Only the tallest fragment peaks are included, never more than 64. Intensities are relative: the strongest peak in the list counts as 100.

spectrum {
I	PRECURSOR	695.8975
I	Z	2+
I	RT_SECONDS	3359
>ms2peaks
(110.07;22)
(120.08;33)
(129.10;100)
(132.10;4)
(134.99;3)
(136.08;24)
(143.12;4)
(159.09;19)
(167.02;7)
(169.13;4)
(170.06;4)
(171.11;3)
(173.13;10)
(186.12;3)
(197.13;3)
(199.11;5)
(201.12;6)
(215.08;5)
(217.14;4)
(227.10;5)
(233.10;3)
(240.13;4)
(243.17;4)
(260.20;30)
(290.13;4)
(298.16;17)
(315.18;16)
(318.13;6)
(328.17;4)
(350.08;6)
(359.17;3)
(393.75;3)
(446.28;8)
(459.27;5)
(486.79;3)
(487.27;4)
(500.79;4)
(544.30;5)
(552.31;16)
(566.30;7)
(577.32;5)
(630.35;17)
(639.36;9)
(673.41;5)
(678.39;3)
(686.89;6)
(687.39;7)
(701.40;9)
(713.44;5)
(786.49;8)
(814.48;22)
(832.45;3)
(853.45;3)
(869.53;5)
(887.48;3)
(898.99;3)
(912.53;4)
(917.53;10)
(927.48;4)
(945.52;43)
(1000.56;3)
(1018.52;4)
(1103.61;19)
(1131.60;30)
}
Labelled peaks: 132.10 y1, 260.20 y2, 446.28 y3, 577.32 y4, 359.17 b3, 701.40 b6, 814.48 b7, 945.52 b8, 1131.60 b9, 566.30 b9++, 630.35 b10++, 243.17 y2-NH3, 786.49 a7, 917.53 a8, 1103.61 a9, 686.89 parent-H2O++, 459.27 TIIM internal, 159.09 imm. W, 687.39 parent-H2O++ M+1
Likeliest peptide: SRDKTIIMWKL
Posterior probability: 99%
Calculated monoisotopic mass: 1389.7802 Da
Error: +0.1 ppm
Explained intensity: 39%
Cleavages seen: 6 of 10
Source protein: Small ribosomal subunit protein RACK1 (RACK1, P63244)
Species: Homo sapiens
Measured neutral mass: 1389.780 Da

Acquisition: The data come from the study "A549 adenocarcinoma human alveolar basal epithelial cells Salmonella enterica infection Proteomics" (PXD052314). Organisms in this study: Escherichia coli and Homo sapiens. A549 cells infected with Salmonella enterica; MAPP proteasome-peptide isolation, proteasome pull-down and whole-cell extract; trypsin digestion for shotgun; label-free LC-MS/MS on Orbitrap Exploris 480. Recorded for this sample: strain: A549; material: cells. Was there a digestion step? No, the peptides were measured without protease treatment. Fragment spectra were generated by HCD and measured on Orbitrap Exploris 480.